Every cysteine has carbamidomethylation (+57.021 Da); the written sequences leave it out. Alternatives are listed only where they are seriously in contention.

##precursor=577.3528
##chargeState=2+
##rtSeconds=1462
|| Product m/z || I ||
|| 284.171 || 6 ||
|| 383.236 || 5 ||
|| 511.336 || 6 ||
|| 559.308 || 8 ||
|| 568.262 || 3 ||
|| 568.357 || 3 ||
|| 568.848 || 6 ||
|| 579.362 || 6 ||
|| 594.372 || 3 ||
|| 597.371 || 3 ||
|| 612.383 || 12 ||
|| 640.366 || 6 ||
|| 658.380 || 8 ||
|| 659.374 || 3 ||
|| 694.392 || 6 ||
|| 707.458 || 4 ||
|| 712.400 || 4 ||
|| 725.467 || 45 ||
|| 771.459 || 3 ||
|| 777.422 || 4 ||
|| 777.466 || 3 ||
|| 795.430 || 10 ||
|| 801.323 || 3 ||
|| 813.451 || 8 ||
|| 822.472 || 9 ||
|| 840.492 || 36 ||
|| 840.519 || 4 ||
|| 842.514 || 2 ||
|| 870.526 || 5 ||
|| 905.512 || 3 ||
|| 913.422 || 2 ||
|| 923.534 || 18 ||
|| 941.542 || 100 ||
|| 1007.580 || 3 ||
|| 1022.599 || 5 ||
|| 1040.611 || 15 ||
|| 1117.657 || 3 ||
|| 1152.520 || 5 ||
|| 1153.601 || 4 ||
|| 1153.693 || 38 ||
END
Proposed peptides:
  LVTDLTKVHK	firm, 99%
Chemical formula: C52H92N14O15; Calculated monoisotopic mass: 1152.6867 Da; Share of listed intensity explained: 74%; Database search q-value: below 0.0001; Source protein: Albumin (ALB, P02769); Residues: 257-266
Interpreted peaks: 284.171 y_2, 383.236 y_3, 511.336 y_4, 594.372 y_5-H2O, 612.383 y_5, 707.458 y_6-H2O, 725.467 y_6, 771.459 b_7, 822.472 y_7-H2O, 840.492 y_7, 870.526 b_8, 923.534 y_8-H2O, 941.542 y_8, 1007.580 b_9, 1022.599 y_9-H2O, 1040.611 y_9, 1153.693 precursor

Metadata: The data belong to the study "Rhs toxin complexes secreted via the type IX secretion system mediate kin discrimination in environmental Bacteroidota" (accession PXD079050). The sample was obtained from Chryseobacterium nematophagum. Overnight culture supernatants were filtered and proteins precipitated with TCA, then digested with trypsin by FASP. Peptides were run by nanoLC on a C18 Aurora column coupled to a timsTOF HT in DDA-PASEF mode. Sample conditions: material: culture supernatant (secreted proteins); time: overnight culture; extract: TCA precipitation. Protein digestion was performed with trypsin. Source instrument: timsTOF HT.